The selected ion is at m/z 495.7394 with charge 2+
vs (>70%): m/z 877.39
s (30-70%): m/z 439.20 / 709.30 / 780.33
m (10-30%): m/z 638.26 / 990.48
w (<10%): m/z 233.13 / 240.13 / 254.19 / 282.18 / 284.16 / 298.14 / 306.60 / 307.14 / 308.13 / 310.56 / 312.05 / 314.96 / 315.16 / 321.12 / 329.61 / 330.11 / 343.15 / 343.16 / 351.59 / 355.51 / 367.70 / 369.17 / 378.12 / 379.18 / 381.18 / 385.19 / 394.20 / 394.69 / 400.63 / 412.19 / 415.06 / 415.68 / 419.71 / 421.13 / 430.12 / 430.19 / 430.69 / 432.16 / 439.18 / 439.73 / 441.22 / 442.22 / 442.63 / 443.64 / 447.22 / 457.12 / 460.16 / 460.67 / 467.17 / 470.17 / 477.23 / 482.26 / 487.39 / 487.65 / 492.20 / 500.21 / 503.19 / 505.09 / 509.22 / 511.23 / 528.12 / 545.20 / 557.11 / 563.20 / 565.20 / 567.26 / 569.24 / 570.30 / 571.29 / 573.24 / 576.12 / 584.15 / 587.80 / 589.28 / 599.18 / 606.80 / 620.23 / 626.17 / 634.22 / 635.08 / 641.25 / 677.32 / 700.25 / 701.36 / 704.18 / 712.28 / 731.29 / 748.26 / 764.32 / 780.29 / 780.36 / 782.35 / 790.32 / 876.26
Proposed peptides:
* LPAAEAMC(cam)K [0.99]
Modified residues: carbamidomethylation on C8
Calculated monoisotopic mass: 989.4674 Da
Error: -3.2 ppm
Explained intensity: 63%
Bond coverage: 6 of 8
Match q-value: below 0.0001
Protein: Large ribosomal subunit protein uL22 (rplV, Q9A8U8)
Observed mass: 989.464 Da
Order taken from the database: A6-M7, C8-K9
Assignments:
877.39  y8
439.20  y8²⁺
709.30  y6
780.33  y7
638.26  y5
509.22  y4
307.14  y2
240.13  internal PAA
254.19  a3
343.16  internal AAEA
369.17  internal PAAE
492.20  y4-NH3
282.18  b3
430.69  y8-NH3²⁺
430.19  y8-H2O²⁺
482.26  b5

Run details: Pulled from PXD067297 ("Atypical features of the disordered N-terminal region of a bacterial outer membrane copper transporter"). Sample organism: Caulobacter vibrioides NA1000. Sample conditions: strain: NA1000; medium: PYE. The digesting enzyme was trypsin. Spectra from timsTOF Pro.